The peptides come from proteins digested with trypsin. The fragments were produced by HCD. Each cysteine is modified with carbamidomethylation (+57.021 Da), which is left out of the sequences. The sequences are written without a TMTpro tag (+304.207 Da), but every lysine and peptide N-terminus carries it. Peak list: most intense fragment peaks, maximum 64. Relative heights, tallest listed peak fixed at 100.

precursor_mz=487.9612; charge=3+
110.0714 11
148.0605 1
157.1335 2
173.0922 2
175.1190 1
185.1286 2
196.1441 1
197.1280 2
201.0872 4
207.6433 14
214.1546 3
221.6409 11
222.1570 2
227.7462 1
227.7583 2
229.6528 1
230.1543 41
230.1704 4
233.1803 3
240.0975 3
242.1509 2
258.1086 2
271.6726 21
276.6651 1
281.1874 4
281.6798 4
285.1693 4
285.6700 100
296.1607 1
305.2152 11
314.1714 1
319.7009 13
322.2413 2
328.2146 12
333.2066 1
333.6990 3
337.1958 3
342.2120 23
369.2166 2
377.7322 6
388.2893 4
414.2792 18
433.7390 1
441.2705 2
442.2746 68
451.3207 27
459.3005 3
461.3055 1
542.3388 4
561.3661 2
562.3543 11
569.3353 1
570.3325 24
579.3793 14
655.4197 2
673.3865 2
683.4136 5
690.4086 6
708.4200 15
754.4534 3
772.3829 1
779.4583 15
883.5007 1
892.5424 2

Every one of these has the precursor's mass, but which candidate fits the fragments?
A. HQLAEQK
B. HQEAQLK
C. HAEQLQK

A, sequence HQLAEQK. Counting the matched b and y ions gives 14 for A, 6 for B and 5 for C.

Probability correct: 99%
Peak labels: 451.3207 [y1], 579.3793 [y2], 708.4200 [y3], 779.4583 [y4], 892.5424 [y5], 442.2746 [b1], 221.6409 [b1^2+], 570.3325 [b2], 285.6700 [b2^2+], 683.4136 [b3], 342.2120 [b3^2+], 754.4534 [b4], 377.7322 [b4^2+], 883.5007 [b5], 561.3661 [y2-H2O], 562.3543 [y2-NH3], 281.6798 [y2-NH3^2+], 690.4086 [y3-H2O], 276.6651 [b2-H2O^2+], 333.2066 [b3-H2O^2+], 333.6990 [b3-NH3^2+], 369.2166 [b4-NH3^2+], 433.7390 [b5-NH3^2+], 414.2792 [a1], 542.3388 [a2], 655.4197 [a3], 157.1335 [internal LA-CO], 173.0922 [internal AE-CO], 185.1286 [internal LA], 201.0872 [internal AE], 214.1546 [internal QL-CO], 240.0975 [internal EQ-H2O], 242.1509 [internal QL], 258.1086 [internal EQ], 296.1607 [internal LAE-H2O], 314.1714 [internal LAE], 110.0714 [immonium H], 305.2152 [tag ion]